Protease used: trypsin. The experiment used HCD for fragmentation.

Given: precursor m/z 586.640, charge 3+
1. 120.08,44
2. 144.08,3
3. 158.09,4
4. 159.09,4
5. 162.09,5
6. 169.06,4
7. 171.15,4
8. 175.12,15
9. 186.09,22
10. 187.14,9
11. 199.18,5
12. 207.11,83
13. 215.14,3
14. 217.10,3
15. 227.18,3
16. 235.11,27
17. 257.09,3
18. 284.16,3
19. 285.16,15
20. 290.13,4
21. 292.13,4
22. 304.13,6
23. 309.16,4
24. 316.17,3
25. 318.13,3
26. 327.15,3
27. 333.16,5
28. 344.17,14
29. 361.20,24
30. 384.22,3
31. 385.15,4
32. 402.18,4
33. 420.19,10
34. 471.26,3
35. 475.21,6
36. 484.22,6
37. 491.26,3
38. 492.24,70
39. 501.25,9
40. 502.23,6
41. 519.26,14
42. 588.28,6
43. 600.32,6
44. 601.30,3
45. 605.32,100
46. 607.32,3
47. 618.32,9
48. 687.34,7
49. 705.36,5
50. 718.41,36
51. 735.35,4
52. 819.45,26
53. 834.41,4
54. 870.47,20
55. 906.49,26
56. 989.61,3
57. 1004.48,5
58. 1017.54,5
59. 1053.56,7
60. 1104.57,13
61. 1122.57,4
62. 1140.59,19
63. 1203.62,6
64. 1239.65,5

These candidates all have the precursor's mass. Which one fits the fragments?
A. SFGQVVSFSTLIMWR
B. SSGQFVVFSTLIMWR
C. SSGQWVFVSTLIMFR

A (SFGQVVSFSTLIMWR). b and y ions matched to peaks: 16 for A, 9 for B and 1 for C.

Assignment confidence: 99%
Peak assignments:
y_1	175.12
y_2	361.20
y_3	492.24
y_4	605.32
y_5	718.41
y_6	819.45
y_7	906.49
y_8	1053.56
y_9	1140.59
y_10	1239.65
b_2	235.11
b_3	292.13
b_4	420.19
b_5	519.26
b_6	618.32
b_7	705.36
y_1-NH3	158.09
y_2-NH3	344.17
y_3-NH3	475.21
y_9-H2O	1122.57
b_2-H2O	217.10
b_4-H2O	402.18
b_5-H2O	501.25
b_5-NH3	502.23
b_6-H2O	600.32
b_6-NH3	601.30
b_7-H2O	687.34
b_8-H2O	834.41
a_2	207.11
a_5	491.26
internal GQ	186.09
internal TL-CO	187.14
internal LI-CO	199.18
internal TL	215.14
internal LI	227.18
internal GQV	285.16
internal MW-CO	290.13
internal MW	318.13
internal FGQ	333.16
internal GQVV	384.22
Imm-F	120.08
Imm-W	159.09